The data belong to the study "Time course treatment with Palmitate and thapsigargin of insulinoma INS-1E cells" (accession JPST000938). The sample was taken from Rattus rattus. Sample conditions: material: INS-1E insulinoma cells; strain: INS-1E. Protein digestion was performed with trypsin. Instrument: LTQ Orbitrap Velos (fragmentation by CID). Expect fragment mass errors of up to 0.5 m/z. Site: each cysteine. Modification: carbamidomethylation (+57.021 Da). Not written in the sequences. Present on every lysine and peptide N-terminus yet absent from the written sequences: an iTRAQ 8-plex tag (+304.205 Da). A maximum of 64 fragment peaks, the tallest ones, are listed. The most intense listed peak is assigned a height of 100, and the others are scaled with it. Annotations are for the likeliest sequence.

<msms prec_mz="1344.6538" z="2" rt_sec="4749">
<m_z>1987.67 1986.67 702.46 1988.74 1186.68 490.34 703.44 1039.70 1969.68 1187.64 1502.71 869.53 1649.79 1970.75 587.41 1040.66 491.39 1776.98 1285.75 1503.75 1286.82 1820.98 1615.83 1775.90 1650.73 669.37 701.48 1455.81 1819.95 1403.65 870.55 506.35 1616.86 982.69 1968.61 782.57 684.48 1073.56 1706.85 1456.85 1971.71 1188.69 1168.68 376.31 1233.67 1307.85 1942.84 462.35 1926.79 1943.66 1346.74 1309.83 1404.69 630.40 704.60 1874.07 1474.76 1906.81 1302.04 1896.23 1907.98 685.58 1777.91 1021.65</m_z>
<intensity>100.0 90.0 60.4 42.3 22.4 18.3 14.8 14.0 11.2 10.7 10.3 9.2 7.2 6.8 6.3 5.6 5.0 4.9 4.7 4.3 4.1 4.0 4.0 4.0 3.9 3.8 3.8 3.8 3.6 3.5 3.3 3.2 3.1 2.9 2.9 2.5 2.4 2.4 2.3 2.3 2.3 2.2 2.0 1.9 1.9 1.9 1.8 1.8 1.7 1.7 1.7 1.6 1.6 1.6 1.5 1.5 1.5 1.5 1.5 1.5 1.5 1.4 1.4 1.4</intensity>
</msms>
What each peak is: 376.31 b1, 462.35 a2, 490.34 b2, 491.39 b2 isotope, 506.35 y4, 587.41 b3, 669.37 y5, 684.48 b4-H2O, 702.46 b4, 703.44 b4 isotope, 869.53 y7, 870.55 y7 isotope, 982.69 y8, 1039.70 y9, 1040.66 y9 isotope, 1073.56 b7, 1168.68 y10-H2O, 1186.68 y10, 1187.64 y10 isotope, 1285.75 y11, 1286.82 y11 isotope, 1403.65 b10, 1404.69 b10 isotope, 1455.81 y13, 1456.85 y13 isotope, 1502.71 b11, 1503.75 b11 isotope, 1615.83 y14, 1616.86 y14 isotope, 1649.79 b12, 1650.73 b12 isotope, 1706.85 b13, 1775.90 y15, 1776.98 y15 isotope, 1819.95 b14, 1820.98 b14 isotope
Matches:
#1 ANPDPNCCLGVFGLSLYTTER, confident, 99%
Precursor mass error: -2.2 ppm | Bond coverage: 14 of 20 | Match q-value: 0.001 | Protein: Transformer-2 protein homolog beta (Tra2b, P62997) | Protein positions: 112-132